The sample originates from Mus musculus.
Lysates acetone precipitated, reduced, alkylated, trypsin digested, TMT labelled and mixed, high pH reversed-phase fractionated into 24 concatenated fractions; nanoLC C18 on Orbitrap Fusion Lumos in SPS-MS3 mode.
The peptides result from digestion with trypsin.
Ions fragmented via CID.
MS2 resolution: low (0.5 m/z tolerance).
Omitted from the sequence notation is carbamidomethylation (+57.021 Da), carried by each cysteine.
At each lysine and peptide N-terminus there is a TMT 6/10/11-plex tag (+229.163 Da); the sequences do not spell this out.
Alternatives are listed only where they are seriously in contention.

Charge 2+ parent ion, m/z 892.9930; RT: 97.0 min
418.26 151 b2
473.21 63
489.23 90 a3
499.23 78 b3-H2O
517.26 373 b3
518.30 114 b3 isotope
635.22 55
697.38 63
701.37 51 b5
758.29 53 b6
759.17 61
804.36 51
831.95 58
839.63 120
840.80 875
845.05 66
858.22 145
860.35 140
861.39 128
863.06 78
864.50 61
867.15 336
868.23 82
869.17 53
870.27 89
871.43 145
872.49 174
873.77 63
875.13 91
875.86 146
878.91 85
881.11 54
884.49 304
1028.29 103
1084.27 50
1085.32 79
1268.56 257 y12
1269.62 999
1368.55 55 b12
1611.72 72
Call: STVPSGPPMTAILER, probability 90%
PTMs: only the fixed ones | Intensity explained: 20% | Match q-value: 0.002 | Species: Mus musculus | Neutral mass: 1783.971 Da | Stretches of unproven order: S1-T2, P4-S5, P7-I12, L13-R15